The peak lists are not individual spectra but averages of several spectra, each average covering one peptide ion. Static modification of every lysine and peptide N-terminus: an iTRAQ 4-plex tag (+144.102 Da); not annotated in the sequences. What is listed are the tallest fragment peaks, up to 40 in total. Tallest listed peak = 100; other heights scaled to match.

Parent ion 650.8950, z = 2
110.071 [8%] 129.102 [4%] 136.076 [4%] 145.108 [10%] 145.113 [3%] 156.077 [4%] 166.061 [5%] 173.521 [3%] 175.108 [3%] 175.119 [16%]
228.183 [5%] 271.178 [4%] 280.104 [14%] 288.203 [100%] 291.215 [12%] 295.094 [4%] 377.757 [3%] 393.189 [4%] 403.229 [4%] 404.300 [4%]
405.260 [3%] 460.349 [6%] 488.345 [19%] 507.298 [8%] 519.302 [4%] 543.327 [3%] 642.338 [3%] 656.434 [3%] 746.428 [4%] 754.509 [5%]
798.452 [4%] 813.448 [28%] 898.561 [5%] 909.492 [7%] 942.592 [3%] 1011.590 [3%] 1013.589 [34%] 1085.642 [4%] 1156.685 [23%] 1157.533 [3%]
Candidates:
1. AKPALEDLR (confident)
Theoretical neutral mass: 1299.7754 Da
Backbone bonds with an ion: 6 of 8
Assigned peaks:
145.108 cleaved tag
175.119 y1
271.178 y2-NH3
288.203 y2
403.229 y3
460.349 a2
488.345 b2
507.298 b7++
543.327 y8++
656.434 b4
813.448 y7
898.561 b6
1013.589 b7
1085.642 y8

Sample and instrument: The sample is from Plasmodium falciparum. Fragmentation technique: HCD.